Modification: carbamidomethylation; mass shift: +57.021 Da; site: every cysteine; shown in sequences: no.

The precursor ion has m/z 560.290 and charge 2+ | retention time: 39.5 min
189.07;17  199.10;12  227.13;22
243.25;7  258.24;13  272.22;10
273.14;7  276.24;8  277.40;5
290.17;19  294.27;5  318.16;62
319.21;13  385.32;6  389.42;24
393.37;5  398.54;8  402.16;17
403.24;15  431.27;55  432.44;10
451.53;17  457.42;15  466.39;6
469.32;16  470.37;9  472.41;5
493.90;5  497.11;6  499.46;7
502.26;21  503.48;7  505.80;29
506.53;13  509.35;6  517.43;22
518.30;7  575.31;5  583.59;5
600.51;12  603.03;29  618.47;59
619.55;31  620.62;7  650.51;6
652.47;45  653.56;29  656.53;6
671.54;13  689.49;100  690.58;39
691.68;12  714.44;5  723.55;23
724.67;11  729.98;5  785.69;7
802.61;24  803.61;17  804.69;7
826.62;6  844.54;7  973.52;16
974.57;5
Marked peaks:
276.24	y2
389.42	y3
517.43	y4
618.47	y5
689.49	y6
802.61	y7
466.39	y8(2+)
189.07	b1
318.16	b2
431.27	b3
502.26	b4
844.54	b7
973.52	b8
258.24	y2-18
499.46	y4-18
714.44	b6-17
826.62	b7-18
290.17	a2
575.31	a5
432.44	b3 M+1
518.30	y4 M+1
619.55	y5 M+1
690.58	y6 M+1
974.57	b8 M+1
Call: [Formyl]-CELATKLEK (0.90)
Mods: formylation on the N-terminus
Elemental formula: C47H82N12O17S
Explained intensity: 53%
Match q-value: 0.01
Order not fixed by the main ion series: none

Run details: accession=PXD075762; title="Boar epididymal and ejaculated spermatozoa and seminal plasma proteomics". The sample analysed here came from Sus scrofa domesticus. SDS protein extraction, SDS-PAGE (4-20%) cut into 20 bands, in-gel digestion, C18 zip-tip cleanup; nanoLC (PepMap C18 50 cm, 90 min gradient) on LTQ Orbitrap Velos, positive DDA top-20 CID. Conditions of this sample: strain: Pietrain; material: epididymal spermatozoa; health: mature fertile; fraction: gel band 18; extract: SDS extraction, SDS-PAGE in-gel tryptic digest. For digestion, trypsin was used. Fragmentation by CID; spectra measured on LTQ Orbitrap Velos. The fragment scans are low resolution (about ±0.5 m/z).